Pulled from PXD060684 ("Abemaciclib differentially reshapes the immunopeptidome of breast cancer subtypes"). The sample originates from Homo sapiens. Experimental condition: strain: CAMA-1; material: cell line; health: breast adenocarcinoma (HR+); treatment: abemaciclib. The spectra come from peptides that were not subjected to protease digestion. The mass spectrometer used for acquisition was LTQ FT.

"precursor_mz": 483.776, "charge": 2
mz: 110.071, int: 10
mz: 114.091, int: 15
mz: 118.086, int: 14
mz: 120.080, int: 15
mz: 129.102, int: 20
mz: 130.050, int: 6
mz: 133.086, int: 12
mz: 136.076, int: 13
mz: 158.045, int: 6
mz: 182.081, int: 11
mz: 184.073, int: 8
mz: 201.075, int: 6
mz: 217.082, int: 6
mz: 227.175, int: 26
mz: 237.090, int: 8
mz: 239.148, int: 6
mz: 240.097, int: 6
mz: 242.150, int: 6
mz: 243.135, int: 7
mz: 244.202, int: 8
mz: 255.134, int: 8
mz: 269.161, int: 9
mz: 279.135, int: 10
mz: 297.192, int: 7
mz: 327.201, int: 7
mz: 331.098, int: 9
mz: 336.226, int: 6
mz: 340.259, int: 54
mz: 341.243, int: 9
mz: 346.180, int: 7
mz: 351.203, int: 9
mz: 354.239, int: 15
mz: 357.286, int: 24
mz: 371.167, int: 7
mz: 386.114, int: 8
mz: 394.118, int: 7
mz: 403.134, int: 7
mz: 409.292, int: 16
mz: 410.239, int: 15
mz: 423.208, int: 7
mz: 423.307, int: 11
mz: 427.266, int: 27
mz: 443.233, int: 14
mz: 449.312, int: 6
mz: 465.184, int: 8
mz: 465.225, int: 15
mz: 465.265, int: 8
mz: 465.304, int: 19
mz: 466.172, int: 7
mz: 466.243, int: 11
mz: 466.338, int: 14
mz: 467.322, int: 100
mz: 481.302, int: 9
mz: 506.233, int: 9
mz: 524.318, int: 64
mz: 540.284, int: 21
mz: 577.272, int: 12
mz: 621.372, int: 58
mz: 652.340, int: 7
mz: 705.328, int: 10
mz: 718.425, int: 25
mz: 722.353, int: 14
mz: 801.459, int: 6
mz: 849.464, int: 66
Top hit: KLANPPPMV
How sure: high, 99%
Alternative assignments: none close
PTMs: none
Formula: C44H75N11O11S
Monoisotopic mass: 965.5368 Da
Backbone bonds with an ion: 5 of 8
Source protein: Ankyrin-3 (ANK3, Q12955)
Organism: Homo sapiens
Observed mass: 965.537 Da
Identified fragments:
y1	118.086
y3	346.180
b7-NH3++	351.203
b4-NH3	410.239
int(PPPM)	423.208
b4	427.266
y4	443.233
b5	524.318
y5	540.284
b6	621.372
b7	718.425
b8	849.464